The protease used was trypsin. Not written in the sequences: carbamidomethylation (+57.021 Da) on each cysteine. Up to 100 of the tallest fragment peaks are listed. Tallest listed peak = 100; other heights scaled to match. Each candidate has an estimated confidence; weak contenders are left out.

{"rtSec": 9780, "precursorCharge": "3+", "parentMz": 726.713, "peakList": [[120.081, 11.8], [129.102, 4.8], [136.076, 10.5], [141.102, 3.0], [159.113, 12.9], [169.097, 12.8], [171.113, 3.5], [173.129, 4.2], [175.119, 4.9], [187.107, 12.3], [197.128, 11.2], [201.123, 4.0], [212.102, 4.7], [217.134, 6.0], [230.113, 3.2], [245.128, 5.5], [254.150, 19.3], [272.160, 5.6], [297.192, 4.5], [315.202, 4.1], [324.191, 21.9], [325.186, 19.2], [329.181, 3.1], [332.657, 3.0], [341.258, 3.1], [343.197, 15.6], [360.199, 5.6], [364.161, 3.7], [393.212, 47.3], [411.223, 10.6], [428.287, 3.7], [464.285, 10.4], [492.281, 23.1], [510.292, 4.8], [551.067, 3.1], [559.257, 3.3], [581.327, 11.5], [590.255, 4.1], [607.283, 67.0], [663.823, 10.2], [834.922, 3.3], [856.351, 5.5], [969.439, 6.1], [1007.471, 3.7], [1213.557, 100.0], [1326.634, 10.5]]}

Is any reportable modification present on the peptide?
Yep: cyclisation to pyroglutamate on the N-terminus.

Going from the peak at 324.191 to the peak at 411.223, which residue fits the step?
The interval measures 87.032 and matches serine (S), residue mass 87.032.

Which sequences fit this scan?
1. (pyro)-QIVSVAASLIPFLEHDDANR (prob. 0.99)

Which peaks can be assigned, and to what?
{"1213.557": "y(10)", "607.283": "y(10) 2+", "393.212": "b(4)-H2O", "492.281": "b(5)-H2O", "324.191": "b(3)", "254.150": "int(ASL-H2O)", "343.197": "int(AASL)", "159.113": "int(VS-CO)", "169.097": "int(VS-H2O)", "187.107": "int(VS)", "120.081": "imm(F)", "581.327": "b(6)", "197.128": "a(2)", "411.223": "b(4)", "1326.634": "y(11)", "663.823": "y(11) 2+", "969.439": "y(8)", "217.134": "int(PF-CO)", "272.160": "int(ASL)", "360.199": "y(3)", "856.351": "y(7)", "245.128": "int(PF)", "175.119": "y(1)", "510.292": "b(5)", "212.102": "int(AAS-H2O)", "173.129": "int(SL-CO)", "590.255": "y(5)", "201.123": "int(SL)", "364.161": "y(6) 2+", "171.113": "int(VA)", "834.922": "y(15) 2+", "230.113": "int(AAS)", "329.181": "int(SVAA)"}

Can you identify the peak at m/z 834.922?
The ion observed at m/z 834.922 is y(15) 2+. It represents the last 15 residues (AASLIPFLEHDDANR), charge 2+.

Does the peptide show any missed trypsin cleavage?
Missed cleavages: none.